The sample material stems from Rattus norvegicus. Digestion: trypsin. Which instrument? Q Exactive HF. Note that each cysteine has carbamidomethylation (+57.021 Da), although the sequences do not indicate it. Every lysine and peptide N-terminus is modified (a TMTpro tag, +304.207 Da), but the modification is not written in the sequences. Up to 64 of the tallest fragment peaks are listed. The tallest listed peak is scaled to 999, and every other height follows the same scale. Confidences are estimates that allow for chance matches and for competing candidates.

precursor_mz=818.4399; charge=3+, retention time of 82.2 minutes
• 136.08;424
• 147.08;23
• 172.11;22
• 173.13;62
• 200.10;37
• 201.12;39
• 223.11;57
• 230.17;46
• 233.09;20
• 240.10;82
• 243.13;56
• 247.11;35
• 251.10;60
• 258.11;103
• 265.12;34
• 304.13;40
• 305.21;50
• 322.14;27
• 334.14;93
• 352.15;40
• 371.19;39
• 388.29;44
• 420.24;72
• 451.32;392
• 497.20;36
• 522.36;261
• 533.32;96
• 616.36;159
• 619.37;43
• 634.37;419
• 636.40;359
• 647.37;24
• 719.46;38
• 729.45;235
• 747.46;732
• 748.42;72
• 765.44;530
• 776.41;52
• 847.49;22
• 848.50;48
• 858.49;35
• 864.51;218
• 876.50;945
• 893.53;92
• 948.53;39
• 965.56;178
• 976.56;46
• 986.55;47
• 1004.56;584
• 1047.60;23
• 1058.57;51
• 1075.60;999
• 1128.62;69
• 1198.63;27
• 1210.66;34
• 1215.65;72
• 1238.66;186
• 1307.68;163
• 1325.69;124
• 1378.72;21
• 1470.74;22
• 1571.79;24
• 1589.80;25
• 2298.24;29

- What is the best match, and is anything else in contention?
  1. DLTLEQAYSYTVENAK	almost certain

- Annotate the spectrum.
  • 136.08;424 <immonium Y>
• 147.08;23 <none>
• 172.11;22 <int. QA-CO>
• 173.13;62 <int. TV-CO>
• 200.10;37 <int. QA>
• 201.12;39 <int. TV>
• 223.11;57 <int. YS-CO>
• 230.17;46 <none>
• 233.09;20 <int. YS-H2O>
• 240.10;82 <int. EQ-H2O>
• 243.13;56 <int. LE>
• 247.11;35 <int. YT-H2O>
• 251.10;60 <int. YS>
• 258.11;103 <int. EQ>
• 265.12;34 <int. YT>
• 304.13;40 <int. AYS-H2O>
• 305.21;50 <intact tag>
• 322.14;27 <int. AYS>
• 334.14;93 <int. SYT-H2O>
• 352.15;40 <int. SYT>
• 371.19;39 <int. LEQ>
• 388.29;44 <none>
• 420.24;72 <b1>
• 451.32;392 <y1>
• 497.20;36 <none>
• 522.36;261 <y2>
• 533.32;96 <b2>
• 616.36;159 <b3-H2O>
• 619.37;43 <y3-NH3>
• 634.37;419 <b3>
• 636.40;359 <y3>
• 647.37;24 <none>
• 719.46;38 <a4>
• 729.45;235 <b4-H2O>
• 747.46;732 <b4>
• 748.42;72 <y4-NH3>
• 765.44;530 <y4>
• 776.41;52 <none>
• 847.49;22 <y5-NH3>
• 848.50;48 <a5>
• 858.49;35 <b5-H2O>
• 864.51;218 <y5>
• 876.50;945 <b5>
• 893.53;92 <none>
• 948.53;39 <y6-NH3>
• 965.56;178 <y6>
• 976.56;46 <a6>
• 986.55;47 <b6-H2O>
• 1004.56;584 <b6>
• 1047.60;23 <a7>
• 1058.57;51 <b7-NH3>
• 1075.60;999 <b7>
• 1128.62;69 <y7>
• 1198.63;27 <y8-NH3>
• 1210.66;34 <a8>
• 1215.65;72 <y8>
• 1238.66;186 <b8>
• 1307.68;163 <b9-H2O>
• 1325.69;124 <b9>
• 1378.72;21 <y9>
• 1470.74;22 <b10-H2O>
• 1571.79;24 <b11-H2O>
• 1589.80;25 <b11>
• 2298.24;29 <none>

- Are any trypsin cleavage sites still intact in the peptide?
  Zero.

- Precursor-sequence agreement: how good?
  Computed m/z 818.4400, giving -0.2 ppm error.